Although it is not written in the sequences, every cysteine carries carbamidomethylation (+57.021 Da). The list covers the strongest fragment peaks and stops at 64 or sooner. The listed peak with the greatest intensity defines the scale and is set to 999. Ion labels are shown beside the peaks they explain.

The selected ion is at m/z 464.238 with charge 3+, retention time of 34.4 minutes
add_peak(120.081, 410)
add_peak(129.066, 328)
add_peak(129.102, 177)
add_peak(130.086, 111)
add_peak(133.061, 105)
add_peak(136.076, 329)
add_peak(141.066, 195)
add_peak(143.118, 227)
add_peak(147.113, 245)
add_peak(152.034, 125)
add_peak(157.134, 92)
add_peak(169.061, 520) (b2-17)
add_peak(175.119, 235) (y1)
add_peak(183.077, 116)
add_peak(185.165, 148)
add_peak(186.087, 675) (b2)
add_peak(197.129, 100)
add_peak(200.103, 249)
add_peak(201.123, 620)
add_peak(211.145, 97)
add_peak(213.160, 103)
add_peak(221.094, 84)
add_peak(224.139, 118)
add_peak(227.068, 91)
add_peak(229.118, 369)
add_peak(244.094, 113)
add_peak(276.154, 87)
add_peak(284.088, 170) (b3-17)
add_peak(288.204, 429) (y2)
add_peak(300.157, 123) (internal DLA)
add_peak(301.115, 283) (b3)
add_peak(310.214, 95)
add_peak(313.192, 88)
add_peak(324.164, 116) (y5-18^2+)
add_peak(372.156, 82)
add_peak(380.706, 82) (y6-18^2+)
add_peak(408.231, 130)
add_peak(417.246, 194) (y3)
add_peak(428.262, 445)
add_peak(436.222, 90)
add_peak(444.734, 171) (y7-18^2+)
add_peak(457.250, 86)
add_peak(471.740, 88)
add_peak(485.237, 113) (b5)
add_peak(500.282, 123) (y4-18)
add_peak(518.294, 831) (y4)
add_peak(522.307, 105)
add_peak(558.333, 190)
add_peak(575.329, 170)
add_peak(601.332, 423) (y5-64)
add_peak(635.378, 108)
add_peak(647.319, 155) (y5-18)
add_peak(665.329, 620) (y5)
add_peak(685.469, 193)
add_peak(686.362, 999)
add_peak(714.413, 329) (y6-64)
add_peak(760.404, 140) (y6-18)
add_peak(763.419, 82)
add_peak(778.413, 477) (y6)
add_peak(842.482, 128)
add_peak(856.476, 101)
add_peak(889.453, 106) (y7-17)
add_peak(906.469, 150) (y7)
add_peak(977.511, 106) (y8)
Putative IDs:
1. GQDLAQLM(+15.99)TEIR (0.99)
Elemental formula: C57H99N17O21S
Monoisotopic mass: 1389.6922 Da
Share of listed intensity explained: 46%
Precursor neutral mass: 1389.692 Da
Stretches of unproven order: G1-Q2

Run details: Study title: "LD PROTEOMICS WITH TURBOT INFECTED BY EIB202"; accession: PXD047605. This sample is of Scophthalmus maximus origin. Turbot were injected intraperitoneally with PBS, live Edwardsiella piscicida EIB202, or inactivated EIB202 to test how immune stimulation changes the liver lipid droplet proteome. Liver lipid droplets were isolated 48 hours after injection and analysed by label-free quantitative proteomics. Sample conditions: material: liver lipid droplets; time: 48 hours post-injection; treatment: PBS injection (control). The protein sample was treated with trypsin for digestion. Fragmentation was carried out by HCD, with Q Exactive HF as the instrument.